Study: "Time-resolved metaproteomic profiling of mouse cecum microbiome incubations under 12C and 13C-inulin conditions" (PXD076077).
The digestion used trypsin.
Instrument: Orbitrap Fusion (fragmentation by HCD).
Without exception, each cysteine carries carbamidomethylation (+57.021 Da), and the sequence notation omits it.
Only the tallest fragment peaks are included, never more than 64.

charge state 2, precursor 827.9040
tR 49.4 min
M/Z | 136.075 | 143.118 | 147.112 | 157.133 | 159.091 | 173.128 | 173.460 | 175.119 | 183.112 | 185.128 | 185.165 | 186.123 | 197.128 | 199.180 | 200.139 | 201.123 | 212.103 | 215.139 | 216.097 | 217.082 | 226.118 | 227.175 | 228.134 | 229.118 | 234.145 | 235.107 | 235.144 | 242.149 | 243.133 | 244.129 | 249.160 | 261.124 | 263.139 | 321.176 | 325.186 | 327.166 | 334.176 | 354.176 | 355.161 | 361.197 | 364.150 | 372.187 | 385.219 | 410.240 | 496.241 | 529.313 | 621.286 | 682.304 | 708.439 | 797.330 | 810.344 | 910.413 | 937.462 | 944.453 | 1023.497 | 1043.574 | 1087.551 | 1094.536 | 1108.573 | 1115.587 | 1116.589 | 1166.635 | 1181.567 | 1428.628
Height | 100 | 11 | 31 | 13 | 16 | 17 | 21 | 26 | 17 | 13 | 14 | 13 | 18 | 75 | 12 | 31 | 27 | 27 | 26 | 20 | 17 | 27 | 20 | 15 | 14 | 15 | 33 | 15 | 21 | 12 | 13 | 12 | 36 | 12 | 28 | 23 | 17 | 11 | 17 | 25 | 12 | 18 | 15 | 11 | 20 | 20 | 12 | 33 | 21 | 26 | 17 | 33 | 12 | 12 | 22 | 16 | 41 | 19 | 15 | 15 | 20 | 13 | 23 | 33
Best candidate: LISCSALLDGEYGEK
Est. probability: 99%
Other candidates: none
Chemical formula: C71H115N17O26S
Mass error: +0.9 ppm
Bond coverage: 9 of 14
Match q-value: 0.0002
Order not shown by the fragments: S3-C4, G10-E11, Y12-E14
Fragment ions: 136.075 imm Y, 147.112 y1, 199.180 a2, 227.175 b2, 496.241 y4, 682.304 y6, 797.330 y7, 910.413 y8, 1023.497 y9, 1094.536 y10, 1181.567 y11, 1428.628 y13